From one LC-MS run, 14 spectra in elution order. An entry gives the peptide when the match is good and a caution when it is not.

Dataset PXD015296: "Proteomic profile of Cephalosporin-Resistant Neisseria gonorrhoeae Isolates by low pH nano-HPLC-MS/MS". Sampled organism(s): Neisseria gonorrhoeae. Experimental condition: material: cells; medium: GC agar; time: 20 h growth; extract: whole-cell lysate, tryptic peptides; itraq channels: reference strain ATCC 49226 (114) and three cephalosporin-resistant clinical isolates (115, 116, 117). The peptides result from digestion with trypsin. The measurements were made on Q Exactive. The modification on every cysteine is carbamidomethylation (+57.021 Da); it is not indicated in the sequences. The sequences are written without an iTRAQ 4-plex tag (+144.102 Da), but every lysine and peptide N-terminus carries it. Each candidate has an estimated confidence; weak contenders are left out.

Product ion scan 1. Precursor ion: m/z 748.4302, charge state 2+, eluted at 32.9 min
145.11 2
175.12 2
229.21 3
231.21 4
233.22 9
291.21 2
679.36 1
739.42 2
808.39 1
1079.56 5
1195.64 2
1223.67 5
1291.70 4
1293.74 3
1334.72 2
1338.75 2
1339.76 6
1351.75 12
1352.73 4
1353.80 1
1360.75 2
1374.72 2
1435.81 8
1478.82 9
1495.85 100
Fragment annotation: intact tag 145.11, y1 175.12, b5 679.36, precursor-H2O^2 739.42, b6 808.39, precursor 1495.85
Proposed peptide: AQLAEEQLKR with a sodium ion in place of a proton (+21.982 Da); the site is not settled
Conf.: toss-up, 40%
Measured neutral mass: 1494.846 Da

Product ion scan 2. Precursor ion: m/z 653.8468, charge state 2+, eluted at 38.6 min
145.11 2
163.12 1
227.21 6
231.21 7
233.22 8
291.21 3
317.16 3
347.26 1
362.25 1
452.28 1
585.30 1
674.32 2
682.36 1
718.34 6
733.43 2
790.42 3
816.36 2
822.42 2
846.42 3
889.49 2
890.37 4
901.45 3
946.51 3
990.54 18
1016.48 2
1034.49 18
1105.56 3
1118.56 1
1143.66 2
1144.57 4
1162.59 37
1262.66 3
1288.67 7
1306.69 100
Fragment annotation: nothing assigned
Proposed peptide: no confident match
Measured neutral mass: 1305.679 Da

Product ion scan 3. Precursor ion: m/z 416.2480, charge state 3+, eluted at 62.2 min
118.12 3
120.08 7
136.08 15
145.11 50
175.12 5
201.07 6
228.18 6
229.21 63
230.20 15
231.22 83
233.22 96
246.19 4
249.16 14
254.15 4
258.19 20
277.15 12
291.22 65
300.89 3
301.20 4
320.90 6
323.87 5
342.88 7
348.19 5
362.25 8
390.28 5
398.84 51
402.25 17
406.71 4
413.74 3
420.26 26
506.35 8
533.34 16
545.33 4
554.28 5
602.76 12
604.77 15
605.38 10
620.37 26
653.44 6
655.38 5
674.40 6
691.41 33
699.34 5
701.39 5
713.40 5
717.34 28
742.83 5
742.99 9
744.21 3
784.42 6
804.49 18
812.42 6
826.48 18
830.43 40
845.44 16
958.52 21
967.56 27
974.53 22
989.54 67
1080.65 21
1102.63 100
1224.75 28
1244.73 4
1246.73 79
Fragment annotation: nothing assigned
Proposed peptide: unidentified
Measured neutral mass: 1245.722 Da

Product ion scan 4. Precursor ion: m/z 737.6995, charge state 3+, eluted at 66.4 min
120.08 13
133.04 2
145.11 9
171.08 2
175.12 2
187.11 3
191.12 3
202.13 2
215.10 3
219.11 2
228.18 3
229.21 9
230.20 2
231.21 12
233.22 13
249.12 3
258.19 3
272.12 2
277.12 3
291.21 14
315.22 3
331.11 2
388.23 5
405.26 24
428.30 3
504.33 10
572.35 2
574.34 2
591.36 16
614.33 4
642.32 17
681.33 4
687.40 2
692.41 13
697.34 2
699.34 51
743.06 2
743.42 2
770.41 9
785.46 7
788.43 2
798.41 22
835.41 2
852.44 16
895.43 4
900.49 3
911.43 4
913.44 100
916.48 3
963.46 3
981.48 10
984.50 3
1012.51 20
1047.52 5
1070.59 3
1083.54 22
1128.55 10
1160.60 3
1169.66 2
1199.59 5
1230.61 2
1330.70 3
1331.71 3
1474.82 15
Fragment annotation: Imm-F 120.08, Imm-C(cam) 133.04, intact tag 145.11, int(SV) 187.11, int(AF-CO) 191.12, int(VD) 215.10, int(AF) 219.11, a1 230.20, int(FE-CO) 249.12, b1 258.19, int(GVD) 272.12, int(FE) 277.12, y1 291.21, y2-NH3 388.23, y2 405.26, y3 504.33, y4-NH3 574.34, y4 591.36, a5 614.33, b5 642.32, b6-H2O 681.33, y5 692.41, b6 699.34, a7 770.41, b7 798.41, y6-NH3 835.41, y6 852.44, b8-H2O 895.43, b8 913.44, y7-H2O 963.46, y7 981.48, b9 1012.51, b10 1083.54, y8 1128.55, y9 1199.59, b11 1230.61
Proposed peptide: LTN(-17.03)GEGVDVAFECTSVNK
Conf.: likely, 70%
Measured neutral mass: 2210.077 Da

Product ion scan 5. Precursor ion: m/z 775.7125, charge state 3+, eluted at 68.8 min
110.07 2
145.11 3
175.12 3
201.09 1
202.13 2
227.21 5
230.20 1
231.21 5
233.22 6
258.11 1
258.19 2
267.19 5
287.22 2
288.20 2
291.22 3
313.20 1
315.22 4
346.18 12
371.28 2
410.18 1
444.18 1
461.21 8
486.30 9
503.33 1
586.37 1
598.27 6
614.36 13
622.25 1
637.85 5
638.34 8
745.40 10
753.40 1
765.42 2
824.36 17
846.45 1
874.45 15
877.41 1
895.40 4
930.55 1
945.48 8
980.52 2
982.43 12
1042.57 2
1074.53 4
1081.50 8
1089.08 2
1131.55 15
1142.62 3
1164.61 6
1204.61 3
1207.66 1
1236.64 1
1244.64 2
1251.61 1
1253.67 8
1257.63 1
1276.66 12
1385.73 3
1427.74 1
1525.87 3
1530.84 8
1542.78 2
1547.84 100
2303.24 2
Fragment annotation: Imm-H 110.07, intact tag 145.11, y1 175.12, int(EA) 201.09, a1 230.20, int(AEG) 258.11, b1 258.19, y3 346.18, b2 371.28, y4-NH3 444.18, y4 461.21, b3 486.30, a4 586.37, y5 598.27, b4 614.36, b5 745.40, y7 824.36, a6 846.45, b6 874.45, y8 895.40, b7 945.48, y9 982.43, b8 1074.53, y10 1081.50, b9 1131.55, b10 1244.64, y12 1251.61
Proposed peptide: LIDQMEAEGIVSAPEHN(+0.98)GNR
Conf.: near certain, 99%
Modifications: deamidation on N17
Chemical formula: C94[13C]3H157N28[15N]O35S
Mass error: -1.4 ppm
Cleavages seen: 17 of 19
Measured neutral mass: 2324.116 Da
Stretches of unproven order: P14-E15, G18-N19

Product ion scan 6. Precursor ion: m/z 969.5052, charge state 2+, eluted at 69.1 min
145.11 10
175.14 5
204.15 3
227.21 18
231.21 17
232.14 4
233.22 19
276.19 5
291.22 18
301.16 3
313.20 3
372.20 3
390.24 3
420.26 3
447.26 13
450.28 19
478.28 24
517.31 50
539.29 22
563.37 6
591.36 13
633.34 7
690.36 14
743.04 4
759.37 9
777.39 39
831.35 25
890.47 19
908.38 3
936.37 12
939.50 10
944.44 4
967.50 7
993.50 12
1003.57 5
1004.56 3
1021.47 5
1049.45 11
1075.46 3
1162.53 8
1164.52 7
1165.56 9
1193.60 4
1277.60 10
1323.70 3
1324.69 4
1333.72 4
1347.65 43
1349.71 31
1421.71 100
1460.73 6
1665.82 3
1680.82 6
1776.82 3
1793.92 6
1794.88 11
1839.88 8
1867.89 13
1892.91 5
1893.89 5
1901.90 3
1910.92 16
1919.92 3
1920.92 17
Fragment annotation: intact tag 145.11, y1 291.22, y2 420.26, a3 450.28, b3 478.28, y3 517.31, a4 563.37, b4 591.36, y7 993.50, b9 1193.60, y10 1347.65, b11 1421.71, y11 1460.73, y13 1680.82
Proposed peptide: IGYLPQEPELDPEK plus a sodium ion in place of a proton (+21.982 Da), site not determined
Conf.: very likely, 90%
Measured neutral mass: 1936.996 Da

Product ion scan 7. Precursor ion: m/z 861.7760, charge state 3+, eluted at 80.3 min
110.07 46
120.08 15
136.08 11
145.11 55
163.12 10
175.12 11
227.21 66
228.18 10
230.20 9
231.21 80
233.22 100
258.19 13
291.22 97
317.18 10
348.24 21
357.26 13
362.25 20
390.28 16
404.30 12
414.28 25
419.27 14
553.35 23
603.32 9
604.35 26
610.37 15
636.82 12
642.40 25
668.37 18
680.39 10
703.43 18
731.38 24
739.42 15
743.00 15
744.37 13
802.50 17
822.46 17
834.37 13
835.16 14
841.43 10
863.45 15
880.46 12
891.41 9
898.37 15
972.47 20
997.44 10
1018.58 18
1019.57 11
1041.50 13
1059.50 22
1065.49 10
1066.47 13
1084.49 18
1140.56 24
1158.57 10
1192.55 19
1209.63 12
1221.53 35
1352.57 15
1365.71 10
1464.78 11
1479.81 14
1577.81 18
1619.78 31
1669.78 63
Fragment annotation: Imm-H 110.07, Imm-F 120.08, intact tag 145.11, y1 291.22, y2 362.25, y5 604.35, y6 703.43, y7 802.50, b7 898.37, b8 997.44, y9 1018.58, b9-H2O 1066.47, b9 1084.49, b10 1221.53, b11 1352.57
Proposed peptide: TDAGM(+15.99)FDVSHMLVTDVVGANAK isolated at M+1
Conf.: very likely, 90%
Modifications: oxidation on M5
Chemical formula: C105[13C]6H180N28[15N]2O36S2
Cleavages seen: 11 of 21
Measured neutral mass: 2582.306 Da (M+1 peak)
Stretches of unproven order: T1-D7, L12-V13, T14-D15, G18-N20

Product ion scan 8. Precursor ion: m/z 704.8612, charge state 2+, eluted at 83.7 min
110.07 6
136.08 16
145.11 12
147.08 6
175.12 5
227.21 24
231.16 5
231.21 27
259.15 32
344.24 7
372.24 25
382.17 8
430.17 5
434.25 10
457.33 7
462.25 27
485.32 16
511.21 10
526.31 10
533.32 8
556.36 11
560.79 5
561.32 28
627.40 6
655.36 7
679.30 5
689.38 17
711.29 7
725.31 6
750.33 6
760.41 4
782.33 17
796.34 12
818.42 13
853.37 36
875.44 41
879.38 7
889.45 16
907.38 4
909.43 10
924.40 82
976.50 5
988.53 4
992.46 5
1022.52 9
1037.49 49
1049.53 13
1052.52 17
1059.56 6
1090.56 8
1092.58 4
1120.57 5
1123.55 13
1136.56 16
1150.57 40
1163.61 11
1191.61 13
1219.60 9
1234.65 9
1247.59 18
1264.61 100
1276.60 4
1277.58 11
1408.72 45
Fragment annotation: intact tag 145.11, y1 147.08, a1 231.16, b1 259.15, a2 344.24, b2 372.24, a3 457.33, b3 485.32, y5 511.21, b4 556.36, b5 627.40, y7 711.29, y8 782.33, y9 853.37, y10-NH3 907.38, y10 924.40, y11 1037.49, b9 1049.53, a10 1092.58, b10 1120.57, y12 1150.57, a11 1163.61, b11 1191.61, precursor 1408.72
Proposed peptide: NLLAAAAEEAAAQ plus a sodium ion in place of a proton (+21.982 Da), site not determined
Conf.: very likely, 90%
Measured neutral mass: 1407.708 Da

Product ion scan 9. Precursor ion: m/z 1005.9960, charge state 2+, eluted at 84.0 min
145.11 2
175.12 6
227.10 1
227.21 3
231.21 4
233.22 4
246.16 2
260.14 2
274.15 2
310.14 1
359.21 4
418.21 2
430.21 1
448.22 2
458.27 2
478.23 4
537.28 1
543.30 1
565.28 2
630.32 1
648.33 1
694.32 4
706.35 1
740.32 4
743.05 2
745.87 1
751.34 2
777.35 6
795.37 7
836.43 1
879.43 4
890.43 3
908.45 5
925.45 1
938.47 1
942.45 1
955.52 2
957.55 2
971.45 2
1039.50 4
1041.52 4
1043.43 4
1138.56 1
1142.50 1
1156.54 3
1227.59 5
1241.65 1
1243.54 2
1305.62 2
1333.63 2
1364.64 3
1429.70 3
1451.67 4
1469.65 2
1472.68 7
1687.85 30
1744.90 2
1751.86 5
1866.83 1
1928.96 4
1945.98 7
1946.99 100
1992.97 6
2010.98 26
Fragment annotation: intact tag 145.11, y1 175.12, y2 246.16, b1 260.14, b2 359.21, b3 458.27, b5 706.35, y11-CH4SO 1241.65, b11-CH4SO 1305.62, y15-CH4SO 1687.85, y15 1751.86, precursor 2010.98
Proposed peptide: DVVPESNM(+15.99)PAFPWLAR plus a sodium ion in place of a proton (+21.982 Da), site not determined
Conf.: long shot, 30%
Other contenders: DVVPESNMPAFPW(+15.99)LAR + a sodium ion in place of a proton (+21.982 Da) (site open) (long shot, 5%)
The peaks do not settle the modification site.
Measured neutral mass: 2009.977 Da

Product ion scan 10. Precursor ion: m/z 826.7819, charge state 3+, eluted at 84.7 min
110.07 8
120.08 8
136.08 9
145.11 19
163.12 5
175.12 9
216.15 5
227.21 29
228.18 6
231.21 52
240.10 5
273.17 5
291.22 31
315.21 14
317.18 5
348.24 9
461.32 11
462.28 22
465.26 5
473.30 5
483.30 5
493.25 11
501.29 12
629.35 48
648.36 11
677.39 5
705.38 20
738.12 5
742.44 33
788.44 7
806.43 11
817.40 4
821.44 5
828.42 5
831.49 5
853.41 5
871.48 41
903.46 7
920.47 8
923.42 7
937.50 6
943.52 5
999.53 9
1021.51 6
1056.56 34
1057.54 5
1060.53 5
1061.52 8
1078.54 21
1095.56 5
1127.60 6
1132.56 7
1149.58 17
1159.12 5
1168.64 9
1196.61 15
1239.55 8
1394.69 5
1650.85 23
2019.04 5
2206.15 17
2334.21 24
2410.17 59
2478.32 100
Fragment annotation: Imm-Y 136.08, intact tag 145.11, b1 273.17, y1 291.22, y2 348.24, y3 461.32, a3 465.26, b3 493.25, y5 677.39, b6-H2O 788.44, b17-NH3^2 1057.54, y18 2206.15, precursor 2478.32
Proposed peptide: QGYILSVAGLMDKDTDIGK with a sodium ion in place of a proton (+21.982 Da) (unlocalised)
Conf.: toss-up, 40%
Measured neutral mass: 2477.324 Da

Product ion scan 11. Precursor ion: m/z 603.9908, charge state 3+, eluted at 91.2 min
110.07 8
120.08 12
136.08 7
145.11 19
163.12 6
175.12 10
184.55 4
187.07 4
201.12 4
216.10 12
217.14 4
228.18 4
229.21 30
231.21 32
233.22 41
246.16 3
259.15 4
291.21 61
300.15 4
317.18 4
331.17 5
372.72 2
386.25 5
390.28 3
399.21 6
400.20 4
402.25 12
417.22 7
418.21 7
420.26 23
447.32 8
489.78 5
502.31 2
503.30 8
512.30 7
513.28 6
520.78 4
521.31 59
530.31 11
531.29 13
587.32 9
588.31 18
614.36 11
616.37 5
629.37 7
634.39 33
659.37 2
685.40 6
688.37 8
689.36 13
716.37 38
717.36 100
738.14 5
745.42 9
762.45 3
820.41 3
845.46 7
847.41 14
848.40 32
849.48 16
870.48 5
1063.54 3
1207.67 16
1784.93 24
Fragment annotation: intact tag 145.11, int(GE) 187.07, int(SL) 201.12, int(SQ) 216.10, y1 291.21, int(LGE) 300.15, b2 331.17, y5-H2O^2 372.72, b3-H2O 400.20, y2-H2O 402.25, b3 418.21, y2 420.26, y3-H2O 503.30, b4-H2O 513.28, y3 521.31, b4 531.29, b5 588.31, y4 634.39, y11-NH3^2 688.37, a6 689.36, b6 717.36, y5-NH3 745.42, y5 762.45, b7 848.40, y6 849.48
Proposed peptide: N(+0.98)ASLGEMISQLTEK
Conf.: toss-up, 45%
Other contenders: NASLGEMISQLTEK isolated at M+1 (toss-up, 40%)
The 1 Da shift has two readings: isotope or deamidation.
Measured neutral mass: 1808.951 Da

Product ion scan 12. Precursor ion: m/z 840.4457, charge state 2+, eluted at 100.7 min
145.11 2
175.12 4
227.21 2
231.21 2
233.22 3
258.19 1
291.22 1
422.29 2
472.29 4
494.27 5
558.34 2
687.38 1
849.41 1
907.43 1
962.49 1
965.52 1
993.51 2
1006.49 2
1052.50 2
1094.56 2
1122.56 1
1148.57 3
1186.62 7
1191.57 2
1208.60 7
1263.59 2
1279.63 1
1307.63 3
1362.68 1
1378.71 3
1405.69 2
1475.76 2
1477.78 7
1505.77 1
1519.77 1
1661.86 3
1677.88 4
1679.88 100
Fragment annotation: intact tag 145.11, y1 175.12, b1 258.19, b3 472.29, y6 558.34, y7 687.38, a7 965.52, b7 993.51, a8 1094.56, b8 1122.56, y11-NH3 1191.57, y11 1208.60, b11 1307.63, a13 1477.78, b13 1505.77, precursor 1679.88
Proposed peptide: IVDWLAEEAGGVVR with a sodium ion in place of a proton (+21.982 Da); the site is not settled
Conf.: toss-up, 40%
Measured neutral mass: 1678.877 Da

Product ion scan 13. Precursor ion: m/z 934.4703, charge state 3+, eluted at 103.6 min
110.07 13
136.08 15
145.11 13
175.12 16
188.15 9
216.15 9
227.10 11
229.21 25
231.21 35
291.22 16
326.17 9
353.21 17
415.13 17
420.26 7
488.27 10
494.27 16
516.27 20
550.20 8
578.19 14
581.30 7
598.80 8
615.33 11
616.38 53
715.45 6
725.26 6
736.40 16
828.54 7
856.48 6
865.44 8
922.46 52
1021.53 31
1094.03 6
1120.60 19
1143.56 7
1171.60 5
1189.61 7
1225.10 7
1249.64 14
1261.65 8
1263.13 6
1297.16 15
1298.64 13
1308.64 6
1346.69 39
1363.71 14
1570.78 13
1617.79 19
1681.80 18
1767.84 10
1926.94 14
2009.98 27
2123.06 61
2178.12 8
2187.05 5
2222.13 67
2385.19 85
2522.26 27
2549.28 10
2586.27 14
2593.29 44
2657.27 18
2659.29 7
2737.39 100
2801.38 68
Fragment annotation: Imm-H 110.07, Imm-Y 136.08, intact tag 145.11, y1 175.12, a1 188.15, b1 216.15, int(PEV) 326.17, b2 353.21, a3 488.27, y4 494.27, b3 516.27, b4 615.33, y6 736.40, y7 865.44, y8 922.46, y9 1021.53, y19^2 1094.03, y10 1120.60, y20^2 1143.56, b9-CH4SO 1189.61, y21^2 1225.10, y11 1249.64, y12 1346.69, b13-CH4SO 1617.79, b13 1681.80, y17 1926.94, y18-CH4SO 2009.98, y19-CH4SO 2123.06, y19 2187.05, y20-CH4SO 2222.13, y21-CH4SO 2385.19, y22-CH4SO 2522.26, y22 2586.27, precursor 2801.38
Proposed peptide: AHYVLM(+15.99)NIETTPEVVGELETAFR plus a sodium ion in place of a proton (+21.982 Da), site not determined
Conf.: very likely, 90%
Measured neutral mass: 2800.389 Da

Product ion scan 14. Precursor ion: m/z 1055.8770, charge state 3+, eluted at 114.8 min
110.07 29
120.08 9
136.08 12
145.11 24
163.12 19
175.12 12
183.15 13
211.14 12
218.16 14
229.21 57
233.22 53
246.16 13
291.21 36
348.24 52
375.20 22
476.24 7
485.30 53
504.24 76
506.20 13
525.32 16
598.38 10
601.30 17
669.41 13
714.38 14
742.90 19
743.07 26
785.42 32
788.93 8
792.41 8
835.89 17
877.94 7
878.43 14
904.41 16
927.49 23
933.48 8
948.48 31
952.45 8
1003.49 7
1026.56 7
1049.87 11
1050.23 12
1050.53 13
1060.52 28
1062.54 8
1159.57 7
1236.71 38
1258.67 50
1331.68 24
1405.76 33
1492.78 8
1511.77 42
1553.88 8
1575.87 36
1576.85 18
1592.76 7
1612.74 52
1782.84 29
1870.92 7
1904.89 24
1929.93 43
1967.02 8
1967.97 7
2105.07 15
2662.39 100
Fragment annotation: Imm-H 110.07, Imm-F 120.08, Imm-Y 136.08, intact tag 145.11, int(PI-CO) 183.15, int(PI) 211.14, a1 218.16, b1 246.16, y1 291.21, y2 348.24, b2 375.20, a3 476.24, y3 485.30, b3 504.24, y4 598.38, b4 601.30, y5 669.41, b5 714.38, b6 785.42, y7 927.49, b7 948.48, y8 1026.56, precursor-H2O^3 1049.87, y10 1236.71, y23^2 1331.68, y13 1553.88, b13 1612.74, b15 1782.84, b16 1929.93, y17 1967.97, y18 2105.07, y23 2662.39
Proposed peptide: TEEPIAYLHGGYDGIFPLVEEALHGK with a sodium ion in place of a proton (+21.982 Da) (unlocalised)
Conf.: very likely, 90%
Measured neutral mass: 3164.609 Da